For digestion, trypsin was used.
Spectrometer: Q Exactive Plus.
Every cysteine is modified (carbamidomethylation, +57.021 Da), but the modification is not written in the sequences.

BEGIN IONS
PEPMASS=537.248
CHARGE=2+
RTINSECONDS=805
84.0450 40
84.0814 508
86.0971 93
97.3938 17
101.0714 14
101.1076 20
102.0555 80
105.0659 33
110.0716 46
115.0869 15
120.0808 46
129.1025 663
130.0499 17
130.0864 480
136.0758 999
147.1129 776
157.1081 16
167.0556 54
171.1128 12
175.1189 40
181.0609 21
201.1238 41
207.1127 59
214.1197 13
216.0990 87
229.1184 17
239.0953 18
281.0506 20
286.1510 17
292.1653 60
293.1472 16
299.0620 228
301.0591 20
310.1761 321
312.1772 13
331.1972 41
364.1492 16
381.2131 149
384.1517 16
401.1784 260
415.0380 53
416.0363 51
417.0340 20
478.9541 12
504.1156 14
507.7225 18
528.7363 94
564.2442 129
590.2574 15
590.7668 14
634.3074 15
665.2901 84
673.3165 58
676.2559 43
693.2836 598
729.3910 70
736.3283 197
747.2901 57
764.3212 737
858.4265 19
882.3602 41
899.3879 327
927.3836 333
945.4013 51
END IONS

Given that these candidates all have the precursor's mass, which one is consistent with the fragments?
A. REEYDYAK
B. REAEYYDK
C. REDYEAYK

Option C. Matched b and y fragment ions: 5 for A, 3 for B and 10 for C.

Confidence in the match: 0.99
Peak labels:
ion	m/z
imm. E-H2O	84.05
imm. K-NH3	84.08
imm. K	101.11
imm. E	102.06
y1-H2O	129.10
y1-NH3	130.09
imm. Y	136.08
y1	147.11
b2	286.15
y2-H2O	292.17
y2-NH3	293.15
y2	310.18
internal YEA	364.15
y3	381.21
b3-NH3	384.15
b3	401.18
p-NH3(2+)	528.74
b4	564.24
a5	665.29
y5	673.32
b5-NH3	676.26
b5	693.28
a6	736.33
b6-NH3	747.29
b6	764.32
a7	899.39
b7	927.38